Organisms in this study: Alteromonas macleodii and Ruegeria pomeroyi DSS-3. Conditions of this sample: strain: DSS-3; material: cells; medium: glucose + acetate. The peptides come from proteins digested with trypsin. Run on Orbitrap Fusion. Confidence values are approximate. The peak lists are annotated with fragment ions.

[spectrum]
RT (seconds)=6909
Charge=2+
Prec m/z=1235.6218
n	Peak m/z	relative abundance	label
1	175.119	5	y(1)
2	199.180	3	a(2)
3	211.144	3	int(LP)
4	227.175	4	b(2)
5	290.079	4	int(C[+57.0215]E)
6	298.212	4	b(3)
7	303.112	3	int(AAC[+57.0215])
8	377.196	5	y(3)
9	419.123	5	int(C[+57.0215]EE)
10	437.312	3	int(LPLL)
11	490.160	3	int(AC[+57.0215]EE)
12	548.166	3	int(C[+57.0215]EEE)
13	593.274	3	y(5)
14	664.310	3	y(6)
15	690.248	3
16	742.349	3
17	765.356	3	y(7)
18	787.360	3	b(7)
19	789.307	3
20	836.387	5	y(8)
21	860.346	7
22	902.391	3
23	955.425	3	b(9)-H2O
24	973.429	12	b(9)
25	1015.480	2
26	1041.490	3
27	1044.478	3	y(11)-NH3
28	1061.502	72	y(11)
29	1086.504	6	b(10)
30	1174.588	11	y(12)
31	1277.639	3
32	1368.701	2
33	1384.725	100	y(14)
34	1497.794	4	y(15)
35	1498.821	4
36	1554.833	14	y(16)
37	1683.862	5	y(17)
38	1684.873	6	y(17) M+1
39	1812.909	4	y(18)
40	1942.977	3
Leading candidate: LLAAC[+57.0215]EEEGLPLLPGAATASEAMR (0.99)
PTMs: carbamidomethylation on C5
Molecular formula: C105H176N28O36S2
Explained intensity: 89%
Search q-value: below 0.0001